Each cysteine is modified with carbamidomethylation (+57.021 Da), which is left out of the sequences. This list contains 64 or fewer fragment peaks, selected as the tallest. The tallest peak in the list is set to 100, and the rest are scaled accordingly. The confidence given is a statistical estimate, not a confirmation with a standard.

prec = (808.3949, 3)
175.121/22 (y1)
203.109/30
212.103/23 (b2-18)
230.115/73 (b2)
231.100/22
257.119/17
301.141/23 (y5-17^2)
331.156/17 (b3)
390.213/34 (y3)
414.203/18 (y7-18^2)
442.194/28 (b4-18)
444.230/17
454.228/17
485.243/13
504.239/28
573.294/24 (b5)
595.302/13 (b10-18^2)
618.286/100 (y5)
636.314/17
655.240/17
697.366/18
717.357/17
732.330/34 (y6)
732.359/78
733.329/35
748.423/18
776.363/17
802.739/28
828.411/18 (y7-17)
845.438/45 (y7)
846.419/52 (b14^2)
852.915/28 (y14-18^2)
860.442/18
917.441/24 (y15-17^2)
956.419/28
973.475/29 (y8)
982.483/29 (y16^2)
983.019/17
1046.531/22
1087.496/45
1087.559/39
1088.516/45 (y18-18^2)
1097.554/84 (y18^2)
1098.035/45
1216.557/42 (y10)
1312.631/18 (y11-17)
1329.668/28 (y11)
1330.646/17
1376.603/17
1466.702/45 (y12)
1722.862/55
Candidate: TQTQ[Deamidated]LQQQHLENQINNNSQR
Confidence: 0.70
Lower-ranked matches: TQTQLQQQHLENQINNNSQR as its M+1 isotope, 0.15; TQ[Deamidated]TQLQQQHLENQINNNSQR, 0.05
Source protein: Uncharacterized protein YhhA (yhhA, P0ADX7)
Species: Escherichia coli
Precursor neutral mass: 2422.163 Da

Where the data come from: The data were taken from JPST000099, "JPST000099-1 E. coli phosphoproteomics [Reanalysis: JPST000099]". The sample originates from Escherichia coli. The sample: extract: phosphopeptide enrichment. The proteins underwent trypsin digestion. Measured on TripleTOF 5600.